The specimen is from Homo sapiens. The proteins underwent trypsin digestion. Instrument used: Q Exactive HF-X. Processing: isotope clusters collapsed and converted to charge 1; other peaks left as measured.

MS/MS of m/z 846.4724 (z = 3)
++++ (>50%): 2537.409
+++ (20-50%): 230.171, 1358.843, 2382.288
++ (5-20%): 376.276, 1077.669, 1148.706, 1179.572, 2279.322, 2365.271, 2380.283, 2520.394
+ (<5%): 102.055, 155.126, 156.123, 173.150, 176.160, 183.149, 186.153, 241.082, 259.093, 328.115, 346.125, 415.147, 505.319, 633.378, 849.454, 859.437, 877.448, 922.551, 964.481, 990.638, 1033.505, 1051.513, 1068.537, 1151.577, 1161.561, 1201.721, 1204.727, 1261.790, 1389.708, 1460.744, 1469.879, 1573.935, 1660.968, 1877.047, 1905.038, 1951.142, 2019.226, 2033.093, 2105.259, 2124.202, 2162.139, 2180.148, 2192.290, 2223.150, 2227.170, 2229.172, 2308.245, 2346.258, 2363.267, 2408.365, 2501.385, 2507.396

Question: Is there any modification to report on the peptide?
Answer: Modified: yes (acetylation on the N-terminus, a TMT 6/10/11-plex tag on K6, a TMT 6/10/11-plex tag on K14 and a TMT 6/10/11-plex tag on K17).

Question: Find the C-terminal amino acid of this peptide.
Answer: K = lysine.

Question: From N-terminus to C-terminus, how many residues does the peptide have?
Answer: Length: 17 residues.

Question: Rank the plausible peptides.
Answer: (+42.01)-SESSSK(+229.16)SSQPLASK(+229.16)QEK(+229.16)
Estimated confidence: confident
Other possibilities: none in contention

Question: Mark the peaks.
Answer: 102.055 -> a1+; 230.171 -> intact tag; 241.082 -> b2-H2O+; 259.093 -> b2+; 328.115 -> b3-H2O+; 346.125 -> b3+; 376.276 -> y1+; 415.147 -> b4-H2O+; 505.319 -> y2+; 633.378 -> y3+; 849.454 -> a6+; 859.437 -> b6-H2O+; 877.448 -> b6+; 964.481 -> b7+; 990.638 -> y4+; 1033.505 -> b8-H2O+; 1051.513 -> b8+; 1077.669 -> y5+; 1148.706 -> y6+; 1151.577 -> a9+; 1161.561 -> b9-H2O+; 1179.572 -> b9+; 1261.790 -> y7+; 1358.843 -> y8+; 1389.708 -> b11+; 1460.744 -> b12+; 1469.879 -> y9-NH3+; 1573.935 -> y10+; 1660.968 -> y11+; 1877.047 -> a14+; 1905.038 -> b14+; 2033.093 -> b15+; 2105.259 -> y13+; 2162.139 -> b16+; 2192.290 -> y14+; 2279.322 -> y15+; 2408.365 -> y16+; 2537.409 -> precursor+

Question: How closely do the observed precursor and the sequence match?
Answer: The mass error is 0.0 ppm, as the calculated m/z is 846.4724.